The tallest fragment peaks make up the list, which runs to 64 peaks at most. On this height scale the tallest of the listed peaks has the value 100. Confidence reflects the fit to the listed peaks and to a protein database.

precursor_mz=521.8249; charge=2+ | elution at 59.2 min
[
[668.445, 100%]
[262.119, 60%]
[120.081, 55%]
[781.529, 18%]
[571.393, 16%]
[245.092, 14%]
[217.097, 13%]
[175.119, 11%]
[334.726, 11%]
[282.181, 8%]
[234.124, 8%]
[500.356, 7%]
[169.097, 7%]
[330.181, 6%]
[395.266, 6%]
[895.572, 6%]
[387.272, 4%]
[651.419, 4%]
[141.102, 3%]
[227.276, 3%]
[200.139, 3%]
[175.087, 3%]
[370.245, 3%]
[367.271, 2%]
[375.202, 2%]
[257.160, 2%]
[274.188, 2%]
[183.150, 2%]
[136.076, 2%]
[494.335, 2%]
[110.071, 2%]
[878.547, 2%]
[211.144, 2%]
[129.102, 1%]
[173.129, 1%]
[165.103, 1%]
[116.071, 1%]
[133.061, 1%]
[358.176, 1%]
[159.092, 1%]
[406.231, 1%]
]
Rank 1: FNLPAILVR
Assignment confidence: 50%
Other contenders: FNLPALLVR, probability 50%
I/L variants: identical fragment masses.
Measured neutral mass: 1041.635 Da
Assigned peaks, assuming the first: y1 (175.119), y2 (274.188), y3 (387.272), y4 (500.356), y5 (571.393), y6 (668.445), y6++ (334.726), y7 (781.529), y8 (895.572), b2 (262.119), b3 (375.202), y2-NH3 (257.160), y3-NH3 (370.245), y6-NH3 (651.419), y8-NH3 (878.547), b2-NH3 (245.092), b3-NH3 (358.176), a2 (234.124), internal-PA-CO (141.102), internal-PA (169.097), internal-LP-CO (183.150), internal-LP (211.144), internal-LPA (282.181), internal-LPAI (395.266), internal-PAILV (494.335), imm F (120.081)

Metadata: Protease: trypsin. For these spectra the fragmentation method was HCD.